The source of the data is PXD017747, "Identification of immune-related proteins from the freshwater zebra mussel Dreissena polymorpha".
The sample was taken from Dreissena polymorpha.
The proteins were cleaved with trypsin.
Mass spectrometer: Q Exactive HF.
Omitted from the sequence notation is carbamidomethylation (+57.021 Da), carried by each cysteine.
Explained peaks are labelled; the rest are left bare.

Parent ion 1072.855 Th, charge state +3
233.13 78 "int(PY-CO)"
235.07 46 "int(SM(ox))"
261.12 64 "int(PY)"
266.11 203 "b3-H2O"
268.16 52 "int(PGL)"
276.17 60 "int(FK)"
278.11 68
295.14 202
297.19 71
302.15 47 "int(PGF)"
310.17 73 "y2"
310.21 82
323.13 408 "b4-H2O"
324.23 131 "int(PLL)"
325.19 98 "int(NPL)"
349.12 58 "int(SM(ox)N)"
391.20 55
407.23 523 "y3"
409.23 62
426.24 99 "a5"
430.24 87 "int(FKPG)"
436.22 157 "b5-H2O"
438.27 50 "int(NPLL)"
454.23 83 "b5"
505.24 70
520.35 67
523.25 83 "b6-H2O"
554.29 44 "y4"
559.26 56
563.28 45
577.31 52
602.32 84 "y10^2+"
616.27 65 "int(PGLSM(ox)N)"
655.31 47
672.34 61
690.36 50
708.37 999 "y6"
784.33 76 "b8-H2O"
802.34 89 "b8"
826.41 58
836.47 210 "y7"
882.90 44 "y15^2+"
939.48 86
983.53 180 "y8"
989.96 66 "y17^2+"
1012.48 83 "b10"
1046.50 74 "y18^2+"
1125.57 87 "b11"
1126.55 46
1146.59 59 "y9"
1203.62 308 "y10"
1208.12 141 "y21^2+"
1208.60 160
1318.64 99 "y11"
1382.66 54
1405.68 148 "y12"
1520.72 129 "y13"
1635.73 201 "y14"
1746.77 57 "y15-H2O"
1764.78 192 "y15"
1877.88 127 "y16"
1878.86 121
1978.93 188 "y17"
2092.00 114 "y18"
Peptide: EGPGLSM(ox)NPLLLTLEDDSDGYFKPGFPYK
Estimated confidence: almost certain, 99%
Alternatives: none found
Modified residues: oxidation on M7 | Matched intensity: 81% | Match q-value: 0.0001 | Order taken from the database: E1-L5, S6-N8, P9-L10, P24-G25, Y28-K29